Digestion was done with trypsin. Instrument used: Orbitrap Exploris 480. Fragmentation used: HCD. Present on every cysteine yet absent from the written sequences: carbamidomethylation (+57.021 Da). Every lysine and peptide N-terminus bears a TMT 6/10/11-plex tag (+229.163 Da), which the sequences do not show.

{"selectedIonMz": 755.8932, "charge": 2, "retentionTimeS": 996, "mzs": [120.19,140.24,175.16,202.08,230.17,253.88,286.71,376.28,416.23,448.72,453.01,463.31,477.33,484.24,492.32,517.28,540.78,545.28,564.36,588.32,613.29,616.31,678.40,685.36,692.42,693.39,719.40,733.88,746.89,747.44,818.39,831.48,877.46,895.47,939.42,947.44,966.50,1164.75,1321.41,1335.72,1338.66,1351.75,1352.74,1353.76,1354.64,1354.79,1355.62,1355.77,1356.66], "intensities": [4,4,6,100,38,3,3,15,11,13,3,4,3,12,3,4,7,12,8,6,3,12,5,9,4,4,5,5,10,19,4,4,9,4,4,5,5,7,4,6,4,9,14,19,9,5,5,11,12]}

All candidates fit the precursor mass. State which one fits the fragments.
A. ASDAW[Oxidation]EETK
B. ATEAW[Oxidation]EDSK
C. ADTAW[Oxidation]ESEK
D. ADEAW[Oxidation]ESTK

The answer is D, ADEAW[Oxidation]ESTK.

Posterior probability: 90%
Fragment matches: intact tag at 230.17, y1 at 376.28, b2 at 416.23, y2 at 477.33, a3 at 517.28, b3 at 545.28, y3 at 564.36, a4 at 588.32, b4 at 616.31, y4 at 693.39, prec-H2O^2 at 746.89, b5 at 818.39, y5-H2O at 877.46, y5 at 895.47, b6 at 947.44, y6 at 966.50